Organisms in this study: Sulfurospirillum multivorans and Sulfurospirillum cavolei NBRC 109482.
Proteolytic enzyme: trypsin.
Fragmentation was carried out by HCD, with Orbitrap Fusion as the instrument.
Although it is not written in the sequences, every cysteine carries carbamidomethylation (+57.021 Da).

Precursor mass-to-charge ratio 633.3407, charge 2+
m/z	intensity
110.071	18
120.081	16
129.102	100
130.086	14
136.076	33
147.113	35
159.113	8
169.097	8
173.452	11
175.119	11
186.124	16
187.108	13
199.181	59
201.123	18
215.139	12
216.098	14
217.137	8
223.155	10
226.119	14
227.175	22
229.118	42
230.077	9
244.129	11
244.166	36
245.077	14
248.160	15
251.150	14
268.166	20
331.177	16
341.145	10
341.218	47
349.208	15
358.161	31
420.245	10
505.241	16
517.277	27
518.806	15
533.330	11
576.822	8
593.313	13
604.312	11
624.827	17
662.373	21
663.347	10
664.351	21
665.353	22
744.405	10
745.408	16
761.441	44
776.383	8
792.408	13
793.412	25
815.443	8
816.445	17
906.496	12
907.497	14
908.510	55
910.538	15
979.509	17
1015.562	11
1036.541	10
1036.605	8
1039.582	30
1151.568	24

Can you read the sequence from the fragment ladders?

At charge 2+, a precursor m/z of 633.3407 gives a neutral mass of 1264.667 Da.

y ions in order from the C-terminus, measured from water plus a proton (19.018):
y1 147.113: +128.095 = K
y2 248.160: +101.047 = T
y3 349.208: +101.048 = T
y4 420.245: +71.037 = A
y5 533.330: +113.085 = L/I
y6 662.373: +129.043 = E
y7 761.441: +99.068 = V
y8 908.510: +147.069 = F
y9 1036.605: +128.095 = K
Between the last y ion and the whole peptide (MH+): 229.07 = perhaps D + N (order unknown)

The b series goes from the N-terminus, and its starting value is a proton (1.007):
b2 230.077: +229.070 = perhaps D + N (order unknown)
b4 505.241: +275.164 = perhaps F + K (order unknown)
b5 604.312: +99.071 = V

These steps get as far as [229.070 Da]KFVELATTK, leaving the gaps open. Read L as L or I.

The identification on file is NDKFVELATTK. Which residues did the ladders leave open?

Gap 229.070 -> ND (229.070)
The whole peptide comes to 1264.666 Da, against 1264.667 measured.

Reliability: 99%
Peak labels:
- 147.11: y1 +K
- 248.16: y2 +T
- 349.21: y3 +T
- 420.25: y4 +A
- 533.33: y5 +L
- 662.37: y6 +E
- 761.44: y7 +V
- 908.51: y8 +F
- 1036.61: y9 +K
- 518.81: y9++
- 230.08: b2 +ND
- 505.24: b4 +KF
- 604.31: b5 +V
- 129.10: y1-H2O
- 130.09: y1-NH3
- 341.15: b3-NH3
- 624.83: precursor-NH3++
- 120.08: Imm-F